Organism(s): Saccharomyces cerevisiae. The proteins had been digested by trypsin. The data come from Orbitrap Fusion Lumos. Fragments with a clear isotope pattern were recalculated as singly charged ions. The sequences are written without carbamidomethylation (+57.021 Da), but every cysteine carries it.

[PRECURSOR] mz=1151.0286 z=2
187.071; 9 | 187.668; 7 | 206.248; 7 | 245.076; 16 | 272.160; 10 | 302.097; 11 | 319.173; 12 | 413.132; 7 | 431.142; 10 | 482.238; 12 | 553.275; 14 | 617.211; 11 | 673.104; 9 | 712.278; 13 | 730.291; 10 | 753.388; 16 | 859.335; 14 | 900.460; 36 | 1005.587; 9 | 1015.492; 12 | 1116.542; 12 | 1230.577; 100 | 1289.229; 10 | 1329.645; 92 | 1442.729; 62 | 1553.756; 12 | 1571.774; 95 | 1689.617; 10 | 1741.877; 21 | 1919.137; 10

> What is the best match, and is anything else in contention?
ADEDEGIEIVNTDFSLAYGSR
Confidence in the match: 99%

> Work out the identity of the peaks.
- y11, 1230.577
- y14, 1571.774
- y12, 1329.645
- y13, 1442.729
- y8, 900.460
- y16, 1741.877
- int. DE, 245.076
- y7, 753.388
- b8, 859.335
- y5, 553.275
- b7-H2O, 712.278
- y14-H2O, 1553.756
- y10, 1116.542
- y3, 319.173
- y4, 482.238
- y9, 1015.492
- int. DEG, 302.097
- b6, 617.211
- b7, 730.291
- int. SLA, 272.160
- b4, 431.142
- b2, 187.071
- b4-H2O, 413.132

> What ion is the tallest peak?
The signal at m/z 1230.577 corresponds to y11, namely the last 11 residues (NTDFSLAYGSR), charge 1+.